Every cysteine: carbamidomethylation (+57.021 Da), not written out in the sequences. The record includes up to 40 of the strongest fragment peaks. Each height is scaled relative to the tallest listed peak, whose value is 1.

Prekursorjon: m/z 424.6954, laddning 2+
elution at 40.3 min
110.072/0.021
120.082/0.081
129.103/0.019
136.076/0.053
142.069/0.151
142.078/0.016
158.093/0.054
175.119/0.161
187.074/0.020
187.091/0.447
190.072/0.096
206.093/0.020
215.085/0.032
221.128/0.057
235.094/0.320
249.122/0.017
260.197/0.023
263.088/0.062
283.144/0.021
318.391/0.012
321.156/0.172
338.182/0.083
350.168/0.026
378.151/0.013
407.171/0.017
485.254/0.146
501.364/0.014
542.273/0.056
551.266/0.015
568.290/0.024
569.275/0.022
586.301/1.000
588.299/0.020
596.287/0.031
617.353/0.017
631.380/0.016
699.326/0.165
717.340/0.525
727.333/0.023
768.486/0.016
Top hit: MMTFYR - firm, 99%
Elemental formula: C38H57N9O9S2 | Theoretical neutral mass: 847.3721 Da | Mass error: +4.9 ppm | Explained intensity: 73% | Protein: Sideroflexin-1 (SFXN1, Q9H9B4) | Location: 107-112 | Protein's organism: Homo sapiens | Residues whose order the peaks leave open: none
Annotation:
mz,ion
120.082,imm(F)
136.076,imm(Y)
158.093,y1-NH3
175.119,y1
221.128,int(TF-CO)
235.094,a2
249.122,int(TF)
263.088,b2
321.156,y2-NH3
338.182,y2
350.168,y5-H2O 2+
485.254,y3
568.290,y4-H2O
569.275,y4-NH3
586.301,y4
699.326,y5-H2O
717.340,y5

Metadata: Organism of origin: Homo sapiens. For these spectra the fragmentation method was HCD.